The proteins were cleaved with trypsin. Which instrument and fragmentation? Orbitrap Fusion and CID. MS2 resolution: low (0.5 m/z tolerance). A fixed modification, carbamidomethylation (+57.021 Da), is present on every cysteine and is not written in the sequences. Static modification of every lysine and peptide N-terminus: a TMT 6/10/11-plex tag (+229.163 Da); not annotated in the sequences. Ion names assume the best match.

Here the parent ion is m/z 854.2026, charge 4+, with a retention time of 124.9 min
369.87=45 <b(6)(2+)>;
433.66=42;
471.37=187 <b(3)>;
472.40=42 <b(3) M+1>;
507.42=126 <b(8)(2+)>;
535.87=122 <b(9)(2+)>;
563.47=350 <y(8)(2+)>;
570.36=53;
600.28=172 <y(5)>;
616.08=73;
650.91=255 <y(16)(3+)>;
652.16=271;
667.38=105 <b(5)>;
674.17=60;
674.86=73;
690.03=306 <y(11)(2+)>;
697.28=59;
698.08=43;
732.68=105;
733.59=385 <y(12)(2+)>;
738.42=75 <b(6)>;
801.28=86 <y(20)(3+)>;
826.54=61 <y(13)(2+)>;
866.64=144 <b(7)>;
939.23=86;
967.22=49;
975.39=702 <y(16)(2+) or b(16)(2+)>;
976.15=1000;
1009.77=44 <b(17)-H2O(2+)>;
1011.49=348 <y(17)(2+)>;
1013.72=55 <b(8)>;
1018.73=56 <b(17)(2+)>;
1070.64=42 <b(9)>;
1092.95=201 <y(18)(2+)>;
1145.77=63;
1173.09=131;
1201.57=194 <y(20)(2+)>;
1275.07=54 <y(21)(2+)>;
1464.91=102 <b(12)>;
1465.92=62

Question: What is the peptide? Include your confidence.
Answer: GAIPVAQFGCYAPSNWSPGVPAKPNVDR (near certain)

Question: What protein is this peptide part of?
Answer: Kinesin-like protein (PAPYR_8701, A0ABQ8UFJ9), residues 772 to 799.

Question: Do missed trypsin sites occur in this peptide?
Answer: None.

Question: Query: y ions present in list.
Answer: y5, y8, y11, y12, y13, y16, y17, y18, y20 and y21.